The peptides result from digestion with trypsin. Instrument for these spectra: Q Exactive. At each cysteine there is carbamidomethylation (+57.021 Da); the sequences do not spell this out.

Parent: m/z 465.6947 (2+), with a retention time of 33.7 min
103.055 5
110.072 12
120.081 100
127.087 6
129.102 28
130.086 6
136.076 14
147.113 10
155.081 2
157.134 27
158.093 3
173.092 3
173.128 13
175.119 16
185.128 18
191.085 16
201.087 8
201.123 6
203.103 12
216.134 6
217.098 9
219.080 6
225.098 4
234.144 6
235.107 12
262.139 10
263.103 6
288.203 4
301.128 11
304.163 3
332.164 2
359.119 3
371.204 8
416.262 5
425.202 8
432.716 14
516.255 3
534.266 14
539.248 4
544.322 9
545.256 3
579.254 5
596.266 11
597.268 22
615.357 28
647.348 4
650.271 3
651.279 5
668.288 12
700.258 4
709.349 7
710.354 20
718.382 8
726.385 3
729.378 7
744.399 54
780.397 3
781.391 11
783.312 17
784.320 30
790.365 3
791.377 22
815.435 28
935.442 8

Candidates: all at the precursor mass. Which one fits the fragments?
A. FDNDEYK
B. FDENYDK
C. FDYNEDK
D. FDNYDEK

Option B. Totals of matched b and y ions: 4 for A, 7 for B, 5 for C and 4 for D.

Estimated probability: 99%
Labelled peaks:
y1: 147.113
y2: 262.139
y3: 425.202
y4: 539.248
y5: 668.288
y6: 783.312
b2: 263.103
y1-H2O: 129.102
y1-NH3: 130.086
y5-H2O: 650.271
a2: 235.107
internal-DEN: 359.119
immonium F: 120.081
immonium Y: 136.076
Probable second peptide in the scan: LAEAQQLR [z=2] - y1 175.119, b2 185.128, y2 288.203, y3 416.262, y4 544.322, y5 615.357, y6 744.399, y7 815.435